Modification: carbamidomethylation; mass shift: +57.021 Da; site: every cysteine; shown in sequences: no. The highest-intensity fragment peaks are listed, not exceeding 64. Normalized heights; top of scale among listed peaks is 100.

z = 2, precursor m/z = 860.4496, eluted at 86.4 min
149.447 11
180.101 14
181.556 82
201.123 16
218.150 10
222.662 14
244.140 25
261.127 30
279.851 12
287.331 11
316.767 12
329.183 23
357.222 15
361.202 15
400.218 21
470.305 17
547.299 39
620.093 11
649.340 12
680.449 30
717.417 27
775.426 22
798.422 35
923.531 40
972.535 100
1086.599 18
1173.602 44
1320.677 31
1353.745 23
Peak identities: y3 +DVK at 361.202, y5 +SV at 547.299, y7 +GI at 717.417, y10 +PSA at 972.535, y11 +N at 1086.599, y13 +FS at 1320.677, b2 +SL at 201.123, b3 +Q at 329.183, b4 +A at 400.218, b12 at 1173.602
Peptide candidates: {"SLQAFSNPSAGISVDVK": "99%"}
Elemental formula: C75H122N20O26
Precursor error: +0.4 ppm
Matched intensity: 44%
Bond coverage: 8 of 16
Protein: 5'-3' exonuclease PLD4 (Pld4, Q8BG07)
Protein positions: 391-407
Species: Mus musculus
Residues whose order the peaks leave open: S1-L2, F5-S6, P8-A10, G11-I12, S13-V14, D15-K17

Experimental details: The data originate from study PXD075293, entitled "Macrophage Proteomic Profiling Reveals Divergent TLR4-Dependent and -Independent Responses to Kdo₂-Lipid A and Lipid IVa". Sample: Mus musculus. Experimental condition: strain: immortalized bone-marrow-derived macrophages (iBMDM); material: cells; genotype: AOAH knockout; treatment: Pam3CSK4 priming then transfected Kdo2-lipid A (double stimulation); time: 6 h priming then 24 h transfection. The proteins had been digested by trypsin. The mass spectrometer used was LTQ Orbitrap Elite, with HCD as the fragmentation method.